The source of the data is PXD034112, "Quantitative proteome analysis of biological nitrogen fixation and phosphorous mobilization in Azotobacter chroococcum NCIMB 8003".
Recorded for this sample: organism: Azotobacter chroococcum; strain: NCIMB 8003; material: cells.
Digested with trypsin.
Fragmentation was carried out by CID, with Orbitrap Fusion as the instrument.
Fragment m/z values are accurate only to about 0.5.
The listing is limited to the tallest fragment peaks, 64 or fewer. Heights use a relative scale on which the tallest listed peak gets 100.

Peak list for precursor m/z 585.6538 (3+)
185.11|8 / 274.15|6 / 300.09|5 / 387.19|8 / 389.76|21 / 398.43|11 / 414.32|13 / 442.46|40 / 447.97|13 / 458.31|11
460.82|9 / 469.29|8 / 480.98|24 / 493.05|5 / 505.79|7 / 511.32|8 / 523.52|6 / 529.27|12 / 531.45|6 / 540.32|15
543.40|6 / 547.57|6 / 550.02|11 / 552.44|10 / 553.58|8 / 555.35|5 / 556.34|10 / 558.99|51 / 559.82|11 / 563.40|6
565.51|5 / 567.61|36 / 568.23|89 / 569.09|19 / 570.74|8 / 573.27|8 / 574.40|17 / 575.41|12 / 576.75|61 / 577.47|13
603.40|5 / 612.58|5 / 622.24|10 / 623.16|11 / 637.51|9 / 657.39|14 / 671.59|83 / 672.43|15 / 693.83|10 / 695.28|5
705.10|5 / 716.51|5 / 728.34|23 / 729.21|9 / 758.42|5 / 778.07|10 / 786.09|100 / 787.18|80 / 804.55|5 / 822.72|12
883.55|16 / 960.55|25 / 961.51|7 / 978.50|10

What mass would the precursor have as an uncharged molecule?
The calculation (m/z − 1.00728) × 3 returns 1753.940 Da.

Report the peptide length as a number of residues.
17 residues long.

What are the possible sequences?
ALDNPQRPM(+15.99)AAIVAGSK
Est. probability: 0.99

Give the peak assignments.
y(6) (574.40); y(8) (716.51); y(10) (960.55); y(10)^2 (480.98); y(11)^2 (558.99); y(12)^2 (623.16); y(13)^2 (671.59); y(14)^2 (728.34); y(15)^2 (786.09); b(2) (185.11); b(3) (300.09); b(4) (414.32); b(5) (511.32); b(7)^2 (398.43); y(3)-NH3 (274.15); y(11)-H2O^2 (550.02); b(6)-NH3 (622.24); y(10) iso1 (961.51)

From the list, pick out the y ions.
y6, y8, y10, y11, y12, y13, y14 and y15.

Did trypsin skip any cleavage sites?
None present.

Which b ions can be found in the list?
b2, b3, b4, b5 and b7.